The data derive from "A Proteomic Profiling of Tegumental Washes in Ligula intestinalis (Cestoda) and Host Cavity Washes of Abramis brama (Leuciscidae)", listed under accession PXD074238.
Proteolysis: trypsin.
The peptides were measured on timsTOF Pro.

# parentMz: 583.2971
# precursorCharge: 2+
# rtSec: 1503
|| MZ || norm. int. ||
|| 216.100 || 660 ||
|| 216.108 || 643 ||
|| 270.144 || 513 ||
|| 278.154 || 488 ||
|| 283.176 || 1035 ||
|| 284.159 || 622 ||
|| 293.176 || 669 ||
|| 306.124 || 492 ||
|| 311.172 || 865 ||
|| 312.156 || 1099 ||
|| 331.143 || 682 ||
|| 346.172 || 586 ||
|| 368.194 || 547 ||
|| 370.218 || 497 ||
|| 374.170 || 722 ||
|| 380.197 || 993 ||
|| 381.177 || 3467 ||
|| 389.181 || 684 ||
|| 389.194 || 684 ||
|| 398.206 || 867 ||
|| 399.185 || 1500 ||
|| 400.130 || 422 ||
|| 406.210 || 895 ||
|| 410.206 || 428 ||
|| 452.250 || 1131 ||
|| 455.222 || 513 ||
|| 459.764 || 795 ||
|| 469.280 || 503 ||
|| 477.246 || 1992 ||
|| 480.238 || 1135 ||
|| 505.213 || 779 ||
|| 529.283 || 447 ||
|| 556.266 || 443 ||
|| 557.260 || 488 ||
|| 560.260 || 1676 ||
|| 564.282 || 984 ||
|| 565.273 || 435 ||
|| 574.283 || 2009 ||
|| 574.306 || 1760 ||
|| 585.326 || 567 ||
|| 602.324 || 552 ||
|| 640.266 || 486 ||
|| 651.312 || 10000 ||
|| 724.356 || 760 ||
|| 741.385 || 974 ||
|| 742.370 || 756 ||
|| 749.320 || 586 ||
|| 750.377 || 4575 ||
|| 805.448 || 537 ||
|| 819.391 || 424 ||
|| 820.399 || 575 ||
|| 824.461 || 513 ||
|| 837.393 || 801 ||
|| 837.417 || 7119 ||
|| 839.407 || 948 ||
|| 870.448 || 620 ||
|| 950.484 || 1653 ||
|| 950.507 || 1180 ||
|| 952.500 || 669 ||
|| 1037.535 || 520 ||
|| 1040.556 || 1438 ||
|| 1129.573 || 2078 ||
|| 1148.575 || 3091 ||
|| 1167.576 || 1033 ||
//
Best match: QSISVSSAQMK
Match probability: 99%
Close rivals: n/a
PTMs: none | Chemical formula: C47H84N14O18S | Precursor error: -1.1 ppm | Intensity explained: 52% | Bond coverage: 9 of 10 | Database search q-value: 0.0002 | Measured neutral mass: 1164.580 Da
Fragment ions: {"y2": 278.154, "y3": 406.210, "y4": 477.246, "y5": 564.282, "y6": 651.312, "y7": 750.377, "y8": 837.417, "y9": 950.507, "y10": 1037.535, "b2": 216.100, "b6": 602.324, "y3-NH3": 389.181, "y8-H2O": 819.391, "y8-NH3": 820.399, "y8-H2O²⁺": 410.206, "b3-H2O": 311.172, "b3-NH3": 312.156, "b4-H2O": 398.206, "b4-NH3": 399.185, "b8-H2O": 742.370, "b9-H2O": 870.448, "precursor-H2O²⁺": 574.283, "int. AQM": 331.143, "int. SSAQ": 374.170}